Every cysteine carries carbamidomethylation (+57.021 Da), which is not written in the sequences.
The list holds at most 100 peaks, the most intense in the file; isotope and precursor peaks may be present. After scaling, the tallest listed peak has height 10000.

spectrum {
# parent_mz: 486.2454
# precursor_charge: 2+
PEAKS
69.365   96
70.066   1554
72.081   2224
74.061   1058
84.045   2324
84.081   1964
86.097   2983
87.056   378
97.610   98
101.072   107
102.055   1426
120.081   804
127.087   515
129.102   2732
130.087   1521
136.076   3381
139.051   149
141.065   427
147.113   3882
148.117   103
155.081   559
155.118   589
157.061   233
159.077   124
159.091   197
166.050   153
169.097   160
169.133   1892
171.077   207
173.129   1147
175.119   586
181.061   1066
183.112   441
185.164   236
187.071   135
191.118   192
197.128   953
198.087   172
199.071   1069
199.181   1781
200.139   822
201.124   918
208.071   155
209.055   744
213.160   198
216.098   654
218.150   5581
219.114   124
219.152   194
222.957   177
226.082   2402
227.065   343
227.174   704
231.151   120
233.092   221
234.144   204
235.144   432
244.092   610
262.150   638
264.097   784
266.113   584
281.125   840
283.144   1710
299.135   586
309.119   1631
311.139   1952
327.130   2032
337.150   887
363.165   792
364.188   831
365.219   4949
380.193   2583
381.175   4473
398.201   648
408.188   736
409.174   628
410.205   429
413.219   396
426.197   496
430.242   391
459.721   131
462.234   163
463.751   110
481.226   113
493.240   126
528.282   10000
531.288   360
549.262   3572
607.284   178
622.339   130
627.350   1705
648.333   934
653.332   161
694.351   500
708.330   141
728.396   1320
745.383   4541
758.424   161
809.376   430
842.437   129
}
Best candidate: ENTVYFAK - very high, 99%
Formula: C45H66N10O14
Calculated monoisotopic mass: 970.4760 Da
Precursor mass error: +0.3 ppm
Matched intensity: 55%
Bond coverage: 7 of 7
Source protein: mitochondrial processing peptidase (BJF96_g809, A0A2J8CFV5)
Residues: 118-125
Species: Verticillium dahliae
Precursor neutral mass: 970.476 Da
Order not shown by the fragments: none
Fragment ions: y4 528.282 | y2 218.150 | y3 365.219 | y1 147.113 | Y immonium 136.076 | y1-H2O 129.102 | b2-H2O 226.082 | E-H2O immonium 84.045 | V immonium 72.081 | b3-H2O 327.130 | K-NH3 immonium 84.081 | int. YF 311.139 | int. YF-CO 283.144 | y5 627.350 | y1-NH3 130.087 | a1 102.055 | y6 728.396 | T immonium 74.061 | y2-NH3 201.124 | int. TVY 364.188 | y2-H2O 200.139 | F immonium 120.081 | a2 216.098 | b2 244.092 | b4-H2O 426.197 | int. VYF 410.205 | N immonium 87.056 | b2-NH3 227.065 | y2 isotope 219.152 | int. FA-CO 191.118 | y7 842.437 | int. FA 219.114 | y1 isotope 148.117

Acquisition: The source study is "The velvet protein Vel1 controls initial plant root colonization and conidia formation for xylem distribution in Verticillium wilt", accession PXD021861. Sample species: Verticillium dahliae JR2. Sample conditions: strain: JR2; material: mycelium; medium: potato dextrose medium; time: 72 h growth; extract: GFP-Trap affinity pull-down. Digestion: trypsin. The experiment used Q Exactive HF as its mass spectrometer. Note that fragments of known charge are reported as if singly charged.